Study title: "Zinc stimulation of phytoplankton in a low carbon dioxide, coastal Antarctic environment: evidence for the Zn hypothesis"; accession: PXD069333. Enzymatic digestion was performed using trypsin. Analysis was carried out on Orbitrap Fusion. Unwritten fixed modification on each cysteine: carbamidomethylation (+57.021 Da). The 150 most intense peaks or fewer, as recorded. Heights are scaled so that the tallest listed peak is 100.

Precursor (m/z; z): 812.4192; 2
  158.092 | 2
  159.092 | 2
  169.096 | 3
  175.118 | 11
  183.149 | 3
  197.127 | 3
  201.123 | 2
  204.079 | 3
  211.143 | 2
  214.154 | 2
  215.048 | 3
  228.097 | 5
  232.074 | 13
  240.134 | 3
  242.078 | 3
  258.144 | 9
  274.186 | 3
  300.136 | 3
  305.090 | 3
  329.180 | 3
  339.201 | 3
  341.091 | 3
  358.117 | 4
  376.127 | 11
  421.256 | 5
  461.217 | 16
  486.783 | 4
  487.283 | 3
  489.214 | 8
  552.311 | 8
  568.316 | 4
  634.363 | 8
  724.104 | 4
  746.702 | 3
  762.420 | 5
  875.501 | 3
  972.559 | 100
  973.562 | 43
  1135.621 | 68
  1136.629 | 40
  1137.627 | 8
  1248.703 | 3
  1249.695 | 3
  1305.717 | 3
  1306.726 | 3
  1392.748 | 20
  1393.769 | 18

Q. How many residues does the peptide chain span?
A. 14 residues long.

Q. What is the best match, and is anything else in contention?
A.
  ACSGIYPLQNVFVR 0.99

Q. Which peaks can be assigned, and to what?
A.
- y1-17, 158.092
- y1, 175.118
- int PL-28, 183.149
- a2, 204.079
- int PL, 211.143
- b2, 232.074
- int SGI-18, 240.134
- int SGI, 258.144
- y2, 274.186
- int CSG, 305.090
- int PLQ, 339.201
- b4-18, 358.117
- b4, 376.127
- y3, 421.256
- a5, 461.217
- y8^2, 486.783
- y8^2 13C, 487.283
- b5, 489.214
- int PLQNV, 552.311
- y9^2, 568.316
- y5, 634.363
- y6, 762.420
- y7, 875.501
- y8, 972.559
- y8 13C, 973.562
- y9, 1135.621
- y9 13C, 1136.629
- y9 13C2, 1137.627
- y10, 1248.703
- y11, 1305.717
- y11 13C, 1306.726
- y12, 1392.748

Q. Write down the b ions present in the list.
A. b2, b4 and b5.

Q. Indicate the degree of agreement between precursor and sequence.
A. The deviation from the calculated m/z of 812.4192 is 0.0 ppm.

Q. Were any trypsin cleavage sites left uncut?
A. There are none.